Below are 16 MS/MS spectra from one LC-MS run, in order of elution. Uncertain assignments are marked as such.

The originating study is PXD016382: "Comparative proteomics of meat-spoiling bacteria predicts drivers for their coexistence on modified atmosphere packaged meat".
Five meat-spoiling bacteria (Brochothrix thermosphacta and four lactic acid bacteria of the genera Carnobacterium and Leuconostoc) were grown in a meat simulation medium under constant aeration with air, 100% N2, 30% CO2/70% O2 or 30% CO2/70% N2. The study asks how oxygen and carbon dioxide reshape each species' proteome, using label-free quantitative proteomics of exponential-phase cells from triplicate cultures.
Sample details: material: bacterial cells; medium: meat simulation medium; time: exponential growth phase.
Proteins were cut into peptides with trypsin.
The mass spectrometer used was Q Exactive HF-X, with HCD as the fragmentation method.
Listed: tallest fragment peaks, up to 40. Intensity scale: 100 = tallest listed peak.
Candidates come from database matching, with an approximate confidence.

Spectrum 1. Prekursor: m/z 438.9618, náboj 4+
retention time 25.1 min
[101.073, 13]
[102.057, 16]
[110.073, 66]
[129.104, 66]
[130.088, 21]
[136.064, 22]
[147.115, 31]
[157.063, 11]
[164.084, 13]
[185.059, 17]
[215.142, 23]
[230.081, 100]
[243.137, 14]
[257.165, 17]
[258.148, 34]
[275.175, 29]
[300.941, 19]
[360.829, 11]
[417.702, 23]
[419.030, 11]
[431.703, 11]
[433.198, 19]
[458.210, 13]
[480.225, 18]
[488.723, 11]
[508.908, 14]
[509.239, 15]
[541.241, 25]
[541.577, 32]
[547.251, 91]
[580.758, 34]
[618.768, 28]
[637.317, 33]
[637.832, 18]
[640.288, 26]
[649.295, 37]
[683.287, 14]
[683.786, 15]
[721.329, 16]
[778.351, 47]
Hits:
1. LN[Deamidated]NIHTSGHGGMEEQK 70%
2. LNN[Deamidated]IHTSGHGGMEEQK 25%
Too few site-determining ions to place the modification firmly.
Protein match: Ribonuclease J (rnjA, A0A1D2KE14)
Species: Brochothrix thermosphacta
Precursor neutral mass: 1751.818 Da
What each peak is (first sequence):
y1	147.115
y2	275.175
y6	721.329
y7	778.351
y8^2+	458.210
y11^2+	580.758
y12^2+	649.295
y12^3+	433.198
y14^3+	508.908
y15^3+	547.251
y1-18	129.104
y1-17	130.088
y2-18	257.165
y2-17	258.148
y12-18^2+	640.288
internal-N[Deamidated]N	230.081
internal-N[Deamidated]NIH	480.225
imm Q	101.073
imm E	102.057
imm H	110.073
y14^3+ iso1	509.239

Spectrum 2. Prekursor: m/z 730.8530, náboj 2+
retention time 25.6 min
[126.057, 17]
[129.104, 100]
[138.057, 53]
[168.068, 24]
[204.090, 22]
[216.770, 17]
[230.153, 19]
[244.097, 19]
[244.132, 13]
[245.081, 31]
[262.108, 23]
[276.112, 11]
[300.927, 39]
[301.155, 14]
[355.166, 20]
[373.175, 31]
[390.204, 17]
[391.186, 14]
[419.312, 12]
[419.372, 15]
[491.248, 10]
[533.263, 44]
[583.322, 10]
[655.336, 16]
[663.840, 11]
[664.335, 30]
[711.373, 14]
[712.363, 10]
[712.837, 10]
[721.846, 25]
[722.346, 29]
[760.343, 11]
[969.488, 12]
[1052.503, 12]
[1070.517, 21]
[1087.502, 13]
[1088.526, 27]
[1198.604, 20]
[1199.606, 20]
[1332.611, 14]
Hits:
1. KDEPIQ[Deamidated]EETKQD 40%
2. KDEPIQEETKQD at M+1 35%
3. KDEPIQEETKQ[Deamidated]D 20%
Protein match: DNA-directed RNA polymerase subunit beta (rpoB, A0A1D2JV75)
Species: Brochothrix thermosphacta
Precursor neutral mass: 1459.691 Da
What each peak is (first sequence):
y2	262.108
y3	390.204
y4	491.248
y9	1088.526
y11	1332.611
b2	244.132
b3	373.175
b5	583.322
b6	712.363
b10	1199.606
b11^2+	664.335
y2-18	244.097
y2-17	245.081
y9-18	1070.517
b3-18	355.166
parent-18^2+	721.846
parent-17^2+	722.346

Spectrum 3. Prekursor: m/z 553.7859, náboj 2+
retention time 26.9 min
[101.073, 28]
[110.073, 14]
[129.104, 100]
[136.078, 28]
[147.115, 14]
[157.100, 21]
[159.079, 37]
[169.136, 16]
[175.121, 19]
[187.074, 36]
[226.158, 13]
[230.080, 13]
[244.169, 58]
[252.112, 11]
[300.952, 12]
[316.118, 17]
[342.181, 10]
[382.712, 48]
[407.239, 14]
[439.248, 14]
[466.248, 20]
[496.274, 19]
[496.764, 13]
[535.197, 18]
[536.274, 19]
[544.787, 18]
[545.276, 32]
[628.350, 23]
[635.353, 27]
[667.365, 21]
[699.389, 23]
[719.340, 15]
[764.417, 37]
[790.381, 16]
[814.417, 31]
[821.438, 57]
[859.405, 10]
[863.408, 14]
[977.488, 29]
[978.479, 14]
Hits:
1. NN[Deamidated]NKVEYPK 60%
2. N[Deamidated]NNKVEYPK 35%
Too few site-determining ions to place the modification firmly.
Protein match: Glycosyl transferase family 1 domain-containing protein (CNY62_04685, A0A1D2LXV5)
Species: Brochothrix thermosphacta
Precursor neutral mass: 1105.557 Da
What each peak is (first sequence):
y1	147.115
y2	244.169
y3	407.239
y4	536.274
y5	635.353
y7^2+	439.248
y8^2+	496.764
b2	230.080
b7	863.408
y1-18	129.104
y2-18	226.158
parent-18^2+	544.787
parent-17^2+	545.276
imm Y	136.078

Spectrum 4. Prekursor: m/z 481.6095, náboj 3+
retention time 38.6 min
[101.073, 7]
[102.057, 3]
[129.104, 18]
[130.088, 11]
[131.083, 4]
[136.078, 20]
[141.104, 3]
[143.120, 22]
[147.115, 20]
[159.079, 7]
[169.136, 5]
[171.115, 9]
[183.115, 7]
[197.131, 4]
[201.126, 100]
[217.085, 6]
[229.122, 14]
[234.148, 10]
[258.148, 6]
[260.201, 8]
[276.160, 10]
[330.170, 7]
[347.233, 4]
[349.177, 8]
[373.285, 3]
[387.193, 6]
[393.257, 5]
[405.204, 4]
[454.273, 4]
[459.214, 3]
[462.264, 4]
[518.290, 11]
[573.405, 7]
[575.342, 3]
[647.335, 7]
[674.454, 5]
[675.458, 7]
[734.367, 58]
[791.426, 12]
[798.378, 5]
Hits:
1. KPVEM[Oxidation]T[Dehydrated]GESLIIK 25%
2. KPVEM[Oxidation]TGE[Dehydrated]SLIIK 10%
Too few site-determining ions to place the modification firmly.
Precursor neutral mass: 1441.807 Da
What each peak is (first sequence):
y1	147.115
y2	260.201
y3	373.285
y5	573.405
b4	454.273
y1-18	129.104
y1-17	130.088
imm E	102.057

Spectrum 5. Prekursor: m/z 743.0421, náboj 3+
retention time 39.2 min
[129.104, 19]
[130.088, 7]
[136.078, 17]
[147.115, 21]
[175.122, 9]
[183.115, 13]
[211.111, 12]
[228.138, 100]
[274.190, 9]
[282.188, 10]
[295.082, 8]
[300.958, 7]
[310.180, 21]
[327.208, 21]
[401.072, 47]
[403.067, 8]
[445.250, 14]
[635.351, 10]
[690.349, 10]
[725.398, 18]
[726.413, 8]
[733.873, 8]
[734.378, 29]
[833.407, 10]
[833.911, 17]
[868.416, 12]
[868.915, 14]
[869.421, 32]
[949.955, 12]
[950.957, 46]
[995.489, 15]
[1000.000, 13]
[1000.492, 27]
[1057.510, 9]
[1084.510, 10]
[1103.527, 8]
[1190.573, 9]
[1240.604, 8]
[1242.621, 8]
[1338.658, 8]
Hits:
1. LNVYAGTEHPH[Oxidation]AAQSPVEYK 25%
2. LNVYAGTEHP[Oxidation]HAAQSPVEYK 15%
Too few site-determining ions to place the modification firmly.
Precursor neutral mass: 2226.104 Da
What each peak is (first sequence):
y1	147.115
y2	310.180
y5	635.351
y11	1242.621
y12^2+	690.349
y15^2+	833.911
y16^2+	869.421
y17^2+	950.957
y18^2+	1000.492
y19^2+	1057.510
b2	228.138
b3	327.208
y1-18	129.104
y1-17	130.088
y7-17	833.407
b2-17	211.111
imm Y	136.078

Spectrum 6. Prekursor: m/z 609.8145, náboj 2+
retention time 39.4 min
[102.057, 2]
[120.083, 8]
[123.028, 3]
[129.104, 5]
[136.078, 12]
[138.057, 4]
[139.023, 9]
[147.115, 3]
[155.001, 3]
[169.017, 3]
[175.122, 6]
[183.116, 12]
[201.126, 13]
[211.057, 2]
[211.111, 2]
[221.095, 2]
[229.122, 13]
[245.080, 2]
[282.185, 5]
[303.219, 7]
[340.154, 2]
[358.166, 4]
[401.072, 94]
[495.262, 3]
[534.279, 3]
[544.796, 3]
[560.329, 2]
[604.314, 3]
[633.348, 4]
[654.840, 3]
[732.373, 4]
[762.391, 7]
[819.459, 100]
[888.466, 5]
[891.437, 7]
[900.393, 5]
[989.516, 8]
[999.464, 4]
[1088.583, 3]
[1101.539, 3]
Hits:
1. [Formyl]-VTVEEVNAAMK 20%
2. VT[Formyl]VEEVNAAMK 20%
Too few site-determining ions to place the modification firmly.
Precursor neutral mass: 1217.614 Da
What each peak is (first sequence):
y1	147.115
y5	534.279
y6	633.348
y7	762.391
y8	891.437
b2	229.122
y1-18	129.104
b2-18	211.111
a2	201.126
imm E	102.057

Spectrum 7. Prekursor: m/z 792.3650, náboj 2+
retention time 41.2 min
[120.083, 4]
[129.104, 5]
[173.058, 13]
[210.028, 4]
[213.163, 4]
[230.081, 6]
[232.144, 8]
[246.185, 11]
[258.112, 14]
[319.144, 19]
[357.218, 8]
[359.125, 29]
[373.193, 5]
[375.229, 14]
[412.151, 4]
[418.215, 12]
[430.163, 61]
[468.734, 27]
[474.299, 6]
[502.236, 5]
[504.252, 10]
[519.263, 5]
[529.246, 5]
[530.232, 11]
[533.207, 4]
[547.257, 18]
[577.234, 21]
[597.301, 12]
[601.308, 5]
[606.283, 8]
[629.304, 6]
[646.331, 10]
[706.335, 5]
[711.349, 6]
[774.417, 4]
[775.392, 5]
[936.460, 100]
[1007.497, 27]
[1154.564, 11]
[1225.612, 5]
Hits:
1. [Carbamyl]-EGEAFAPGANPMHGR 90%
Bonds covered: 9 of 14
Precursor neutral mass: 1582.715 Da
What each peak is:
y2	232.144
y5	597.301
y6	711.349
y9	936.460
y9^2+	468.734
y10	1007.497
y10^2+	504.252
y11	1154.564
y12	1225.612
y14^2+	706.335
b1	173.058
b2	230.081
b3	359.125
b4	430.163
b5	577.234
b4-18	412.151
internal-GEA	258.112
internal-FAPG	373.193
imm F	120.083

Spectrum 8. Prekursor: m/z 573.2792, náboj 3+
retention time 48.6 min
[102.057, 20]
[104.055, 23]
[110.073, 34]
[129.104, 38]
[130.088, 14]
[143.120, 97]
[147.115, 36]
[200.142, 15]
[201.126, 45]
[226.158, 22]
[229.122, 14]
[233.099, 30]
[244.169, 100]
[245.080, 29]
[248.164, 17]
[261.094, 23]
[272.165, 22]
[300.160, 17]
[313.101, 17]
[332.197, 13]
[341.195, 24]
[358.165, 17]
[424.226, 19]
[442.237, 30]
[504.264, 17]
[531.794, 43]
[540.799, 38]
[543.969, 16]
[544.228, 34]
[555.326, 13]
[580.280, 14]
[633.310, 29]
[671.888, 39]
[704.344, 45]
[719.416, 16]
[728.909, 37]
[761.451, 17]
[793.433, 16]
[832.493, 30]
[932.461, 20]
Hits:
1. [Carbamidomethyl]-IEDELEDLAEYHGK 70%
Precursor neutral mass: 1716.816 Da
What each peak is:
y1	147.115
y3	341.195
y4	504.264
y5	633.310
y6	704.344
y8	932.461
b2	300.160
b4	544.228
y1-18	129.104
y1-17	130.088
a1	143.120
a2	272.165
internal-DEL	358.165
imm E	102.057
imm H	110.073

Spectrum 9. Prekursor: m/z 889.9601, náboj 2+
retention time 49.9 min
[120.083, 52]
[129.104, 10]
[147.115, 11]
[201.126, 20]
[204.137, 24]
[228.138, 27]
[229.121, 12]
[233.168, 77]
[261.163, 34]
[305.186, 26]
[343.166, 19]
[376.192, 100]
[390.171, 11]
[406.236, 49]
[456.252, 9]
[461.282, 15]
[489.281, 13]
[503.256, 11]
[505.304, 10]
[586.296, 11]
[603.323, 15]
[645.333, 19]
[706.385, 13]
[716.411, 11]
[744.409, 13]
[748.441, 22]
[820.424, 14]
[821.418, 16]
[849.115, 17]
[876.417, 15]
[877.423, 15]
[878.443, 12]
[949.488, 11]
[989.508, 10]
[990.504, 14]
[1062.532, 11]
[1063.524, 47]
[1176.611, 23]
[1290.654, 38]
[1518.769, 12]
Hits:
1. FIDINLNQN[Deamidated]SNVTTGK 70%
2. FIDINLNQ[Deamidated]NSNVTTGK 10%
3. FIDINLN[Deamidated]QNSNVTTGK 10%
Too few site-determining ions to place the modification firmly.
Protein match: CTP synthase (pyrG, A0A1D2JY35)
Species: Brochothrix thermosphacta
Precursor neutral mass: 1777.906 Da
What each peak is (first sequence):
y1	147.115
y2	204.137
y3	305.186
y4	406.236
y5	505.304
y7	706.385
y8	821.418
y10	1063.524
y11	1176.611
y12	1290.654
y14	1518.769
b2	261.163
b3	376.192
b4	489.281
b5	603.323
b6	716.411
y1-18	129.104
b5-17	586.296
a2	233.168
a4	461.282
internal-VT	201.126
internal-IN	228.138
internal-ID	229.121
internal-DIN	343.166
internal-IDIN	456.252
imm F	120.083

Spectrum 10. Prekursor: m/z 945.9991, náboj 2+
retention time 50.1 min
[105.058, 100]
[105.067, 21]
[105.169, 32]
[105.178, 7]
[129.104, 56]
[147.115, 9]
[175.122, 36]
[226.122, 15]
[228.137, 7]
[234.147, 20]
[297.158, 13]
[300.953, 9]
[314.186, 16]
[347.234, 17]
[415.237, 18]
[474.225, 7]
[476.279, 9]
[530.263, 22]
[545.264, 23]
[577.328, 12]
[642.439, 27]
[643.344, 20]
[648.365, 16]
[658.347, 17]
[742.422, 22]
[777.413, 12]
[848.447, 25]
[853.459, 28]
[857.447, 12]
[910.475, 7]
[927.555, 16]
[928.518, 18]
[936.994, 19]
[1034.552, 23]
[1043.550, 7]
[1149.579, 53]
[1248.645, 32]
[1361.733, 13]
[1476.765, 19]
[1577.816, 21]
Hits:
1. ANKTDLVN[Deamidated]SVAEATELSK 99%
Bonds covered: 16 of 17
Protein match: HU family DNA-binding protein (hbs, A0A1D2JWY2)
Species: Brochothrix thermosphacta
Precursor neutral mass: 1889.984 Da
What each peak is:
y1	147.115
y2	234.147
y3	347.234
y4	476.279
y5	577.328
y6	648.365
y7	777.413
y8	848.447
y10	1034.552
y11	1149.579
y12	1248.645
y13	1361.733
y14	1476.765
y15	1577.816
y16^2+	853.459
y17^2+	910.475
b3	314.186
b4	415.237
b5	530.263
b6	643.344
b7	742.422
b8	857.447
b10	1043.550
y1-18	129.104
b3-17	297.158
parent-18^2+	936.994

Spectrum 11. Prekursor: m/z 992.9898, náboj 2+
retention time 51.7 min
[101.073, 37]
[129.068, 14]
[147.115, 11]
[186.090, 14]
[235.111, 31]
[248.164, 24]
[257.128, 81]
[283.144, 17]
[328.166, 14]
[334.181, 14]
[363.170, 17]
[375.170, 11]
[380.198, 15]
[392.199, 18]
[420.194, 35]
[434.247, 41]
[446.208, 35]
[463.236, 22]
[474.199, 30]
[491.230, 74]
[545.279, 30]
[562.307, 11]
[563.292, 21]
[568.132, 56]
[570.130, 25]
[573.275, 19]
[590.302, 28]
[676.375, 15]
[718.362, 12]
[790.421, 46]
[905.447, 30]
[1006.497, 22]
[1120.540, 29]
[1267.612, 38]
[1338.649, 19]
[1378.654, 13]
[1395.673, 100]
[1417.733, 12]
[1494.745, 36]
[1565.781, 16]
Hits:
1. AGQYAVGAFNTN[Deamidated]NLEWTK 95%
2. AGQYAVGAFNTNN[Deamidated]LEWTK 5%
Too few site-determining ions to place the modification firmly.
Bonds covered: 16 of 17
Precursor neutral mass: 1983.965 Da
What each peak is (first sequence):
y1	147.115
y2	248.164
y3	434.247
y4	563.292
y5	676.375
y6	790.421
y7	905.447
y8	1006.497
y9	1120.540
y10	1267.612
y11	1338.649
y12	1395.673
y13	1494.745
y14	1565.781
b2	129.068
b3	257.128
b4	420.194
b5	491.230
b6	590.302
b8	718.362
y4-18	545.279
y12-17	1378.654
b6-17	573.275
a2	101.073
a4	392.199
a5	463.236
a6	562.307
internal-GQ	186.090
internal-YA	235.111
internal-YAV	334.181
internal-QYA	363.170

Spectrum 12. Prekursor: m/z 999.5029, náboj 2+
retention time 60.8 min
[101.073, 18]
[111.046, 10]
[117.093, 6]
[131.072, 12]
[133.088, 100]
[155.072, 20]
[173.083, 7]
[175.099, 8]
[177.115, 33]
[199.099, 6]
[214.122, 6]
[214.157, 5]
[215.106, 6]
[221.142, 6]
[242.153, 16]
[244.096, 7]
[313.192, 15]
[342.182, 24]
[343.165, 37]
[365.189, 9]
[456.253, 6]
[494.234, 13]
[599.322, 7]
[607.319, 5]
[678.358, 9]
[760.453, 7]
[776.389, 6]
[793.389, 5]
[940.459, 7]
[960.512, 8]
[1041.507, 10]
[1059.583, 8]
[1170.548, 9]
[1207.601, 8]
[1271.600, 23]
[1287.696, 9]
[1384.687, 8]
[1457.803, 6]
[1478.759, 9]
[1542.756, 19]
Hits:
1. VN[Deamidated]QIGTLTETFDAIEM[Oxidation]AK 90%
2. VNQ[Deamidated]IGTLTETFDAIEM[Oxidation]AK 10%
Too few site-determining ions to place the modification firmly.
Bonds covered: 13 of 17
Precursor neutral mass: 1996.991 Da
What each peak is (first sequence):
y3	365.189
y4	494.234
y5	607.319
y6	678.358
y7	793.389
y8	940.459
y9	1041.507
y10	1170.548
y11	1271.600
y12	1384.687
y14	1542.756
b2	215.106
b3	343.165
b4	456.253
y11-64	1207.601
y14-64	1478.759
imm Q	101.073

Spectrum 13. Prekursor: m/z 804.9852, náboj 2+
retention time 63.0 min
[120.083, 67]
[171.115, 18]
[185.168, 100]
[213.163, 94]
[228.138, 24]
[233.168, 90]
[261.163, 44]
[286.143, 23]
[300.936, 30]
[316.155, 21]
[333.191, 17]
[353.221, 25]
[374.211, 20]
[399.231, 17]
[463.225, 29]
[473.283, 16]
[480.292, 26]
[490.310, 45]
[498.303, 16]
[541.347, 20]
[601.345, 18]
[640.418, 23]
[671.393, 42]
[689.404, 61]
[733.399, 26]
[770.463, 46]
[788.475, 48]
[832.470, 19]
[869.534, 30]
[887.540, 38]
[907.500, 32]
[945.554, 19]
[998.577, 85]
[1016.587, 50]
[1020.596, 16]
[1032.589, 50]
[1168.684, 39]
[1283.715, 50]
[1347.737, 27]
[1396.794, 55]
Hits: none found
Precursor neutral mass: 1607.956 Da

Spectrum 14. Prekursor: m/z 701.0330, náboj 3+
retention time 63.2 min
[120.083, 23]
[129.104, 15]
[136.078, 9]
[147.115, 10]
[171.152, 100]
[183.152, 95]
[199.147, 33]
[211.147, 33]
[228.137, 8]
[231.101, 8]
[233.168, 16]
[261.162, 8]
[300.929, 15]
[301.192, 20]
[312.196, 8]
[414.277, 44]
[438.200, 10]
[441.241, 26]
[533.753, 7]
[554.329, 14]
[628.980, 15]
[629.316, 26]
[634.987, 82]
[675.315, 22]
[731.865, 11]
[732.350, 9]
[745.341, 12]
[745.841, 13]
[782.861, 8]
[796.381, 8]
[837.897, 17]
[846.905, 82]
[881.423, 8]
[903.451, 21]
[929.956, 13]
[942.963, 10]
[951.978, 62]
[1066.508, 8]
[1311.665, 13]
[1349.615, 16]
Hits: unassigned
Precursor neutral mass: 2100.077 Da

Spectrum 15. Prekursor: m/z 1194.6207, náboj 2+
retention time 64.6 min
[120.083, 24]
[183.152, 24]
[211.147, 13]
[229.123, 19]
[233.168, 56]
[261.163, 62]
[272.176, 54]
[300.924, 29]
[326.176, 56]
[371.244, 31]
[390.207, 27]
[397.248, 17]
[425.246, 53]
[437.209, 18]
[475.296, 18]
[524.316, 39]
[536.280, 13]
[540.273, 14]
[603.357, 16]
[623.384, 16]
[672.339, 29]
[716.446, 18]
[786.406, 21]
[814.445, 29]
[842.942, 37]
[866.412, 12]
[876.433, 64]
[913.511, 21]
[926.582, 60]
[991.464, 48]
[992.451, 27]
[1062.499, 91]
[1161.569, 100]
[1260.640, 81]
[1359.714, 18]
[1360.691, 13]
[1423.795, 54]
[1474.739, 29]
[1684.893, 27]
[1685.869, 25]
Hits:
1. DLLSEYD[Dehydrated]FPGDDIPIIQGSALK 20%
2. DLLS[Dehydrated]EYDFPGDDIPIIQGSALK 10%
3. DLLSE[Dehydrated]YDFPGDDIPIIQGSALK 5%
Too few site-determining ions to place the modification firmly.
Precursor neutral mass: 2387.227 Da
What each peak is (first sequence):
y5	475.296
y6	603.357
y9	926.582
y14	1423.795
b5-18	540.273
imm F	120.083

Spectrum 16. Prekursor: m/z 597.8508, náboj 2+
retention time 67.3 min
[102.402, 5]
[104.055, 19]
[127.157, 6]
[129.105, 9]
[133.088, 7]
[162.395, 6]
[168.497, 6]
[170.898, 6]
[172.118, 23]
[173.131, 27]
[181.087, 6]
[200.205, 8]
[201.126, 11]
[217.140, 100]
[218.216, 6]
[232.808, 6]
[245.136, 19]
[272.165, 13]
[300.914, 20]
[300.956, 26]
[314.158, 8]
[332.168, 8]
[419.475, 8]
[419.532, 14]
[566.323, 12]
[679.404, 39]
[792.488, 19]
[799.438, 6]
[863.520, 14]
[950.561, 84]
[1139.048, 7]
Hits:
1. MISAIIMLFR 99%
Bonds covered: 5 of 9
Protein match: Quinol oxidase subunit 1 (qoxB, A0A2X0QZM3)
Species: Brochothrix thermosphacta
Precursor neutral mass: 1193.687 Da
What each peak is:
y4	566.323
y5	679.404
y6	792.488
y7	863.520
y8	950.561
b2	245.136
b3	332.168
b3-18	314.158
a2	217.140
internal-IS-28	173.131
internal-IS	201.126
internal-ISA	272.165
imm M	104.055